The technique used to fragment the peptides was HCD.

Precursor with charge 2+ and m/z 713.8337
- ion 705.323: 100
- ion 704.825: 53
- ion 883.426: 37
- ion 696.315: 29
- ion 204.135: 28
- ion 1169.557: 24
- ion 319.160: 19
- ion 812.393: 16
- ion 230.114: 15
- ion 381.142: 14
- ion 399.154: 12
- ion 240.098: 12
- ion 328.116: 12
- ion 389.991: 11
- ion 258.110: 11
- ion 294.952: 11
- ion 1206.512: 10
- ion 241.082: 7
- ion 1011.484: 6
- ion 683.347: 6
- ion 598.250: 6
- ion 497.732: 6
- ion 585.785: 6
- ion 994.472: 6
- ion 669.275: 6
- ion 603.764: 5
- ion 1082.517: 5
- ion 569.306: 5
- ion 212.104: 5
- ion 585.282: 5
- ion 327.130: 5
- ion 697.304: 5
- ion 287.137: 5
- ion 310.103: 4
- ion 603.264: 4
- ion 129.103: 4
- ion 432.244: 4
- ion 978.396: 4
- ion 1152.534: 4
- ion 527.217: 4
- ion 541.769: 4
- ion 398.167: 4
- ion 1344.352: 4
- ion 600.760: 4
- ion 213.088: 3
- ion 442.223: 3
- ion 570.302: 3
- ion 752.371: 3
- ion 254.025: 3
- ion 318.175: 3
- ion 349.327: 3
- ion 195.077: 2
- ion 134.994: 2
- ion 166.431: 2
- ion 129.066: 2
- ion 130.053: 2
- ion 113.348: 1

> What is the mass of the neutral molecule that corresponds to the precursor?
Result 1425.653 Da; calc: (m/z − 1.00728) × 2.

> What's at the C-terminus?
Residue: lysine (K).

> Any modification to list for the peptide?
Yes. Reportable: deamidation on N11.

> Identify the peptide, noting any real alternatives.
QESAQAENHLN[Deamidated]GK
Conf.: 99%
Close rivals: n/a

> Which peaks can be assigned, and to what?
705.323 -> precursor-NH3++, 704.825 -> precursor-H2O++, 883.426 -> y8+, 204.135 -> y2+, 1169.557 -> y11+, 319.160 -> y3+, 812.393 -> y7+, 230.114 -> a2+, 399.154 -> b4-NH3+, 240.098 -> b2-H2O+, 328.116 -> b3-NH3+, 258.110 -> b2+, 1206.512 -> b11-NH3+, 241.082 -> b2-NH3+, 1011.484 -> y9+, 683.347 -> y6+, 598.250 -> b6-NH3+, 497.732 -> y9-NH3++, 585.785 -> y11++ iso1, 994.472 -> y9-NH3+, 603.764 -> b11-NH3++, 1082.517 -> y10+, 569.306 -> y5+, 585.282 -> y11++, 327.130 -> b3-H2O+, 287.137 -> internal SAQ, 603.264 -> b11-H2O++, 129.103 -> y1-H2O+, 432.244 -> y4+, 978.396 -> b9-NH3+, 1152.534 -> y11-NH3+, 527.217 -> b5-NH3+, 541.769 -> y10++, 398.167 -> b4-H2O+, 442.223 -> y8++